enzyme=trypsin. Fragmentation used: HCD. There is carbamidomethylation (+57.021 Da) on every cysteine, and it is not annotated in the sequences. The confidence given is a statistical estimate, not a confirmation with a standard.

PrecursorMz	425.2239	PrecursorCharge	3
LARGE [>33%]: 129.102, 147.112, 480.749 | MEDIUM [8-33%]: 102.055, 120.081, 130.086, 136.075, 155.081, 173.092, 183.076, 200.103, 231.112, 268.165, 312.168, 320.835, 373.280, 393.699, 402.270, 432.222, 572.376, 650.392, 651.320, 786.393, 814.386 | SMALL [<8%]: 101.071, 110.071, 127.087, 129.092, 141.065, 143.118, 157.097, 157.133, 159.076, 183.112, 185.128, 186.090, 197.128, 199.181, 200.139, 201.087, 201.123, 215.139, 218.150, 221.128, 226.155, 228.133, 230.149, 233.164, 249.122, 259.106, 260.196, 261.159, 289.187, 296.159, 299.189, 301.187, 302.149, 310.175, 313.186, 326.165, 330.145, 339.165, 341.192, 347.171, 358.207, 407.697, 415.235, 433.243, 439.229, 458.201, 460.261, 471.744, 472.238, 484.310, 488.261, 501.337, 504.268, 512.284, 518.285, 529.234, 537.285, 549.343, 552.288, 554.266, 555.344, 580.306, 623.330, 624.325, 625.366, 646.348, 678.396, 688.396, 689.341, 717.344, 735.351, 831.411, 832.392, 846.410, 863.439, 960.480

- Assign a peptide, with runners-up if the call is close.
  #1 EAIPSRFYYK [0.99]

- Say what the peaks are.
  102.055: a1+, 120.081: imm F, 129.102: y1-H2O+, 130.086: y1-NH3+, 136.075: imm Y, 147.112: y1+, 157.133: AI-CO internal, 173.092: a2+, 183.076: b2-H2O+, 185.128: AI internal, 201.087: b2+, 296.159: b3-H2O+, 310.175: y2+, 320.835: y7+++, 341.192: PSR internal, 432.222: y6++, 471.744: y7-H2O++, 472.238: y7-NH3++, 480.749: y7++, 488.261: PSRF internal, 651.320: PSRFY internal, 814.386: PSRFYY internal, 846.410: y6-NH3+, 863.439: y6+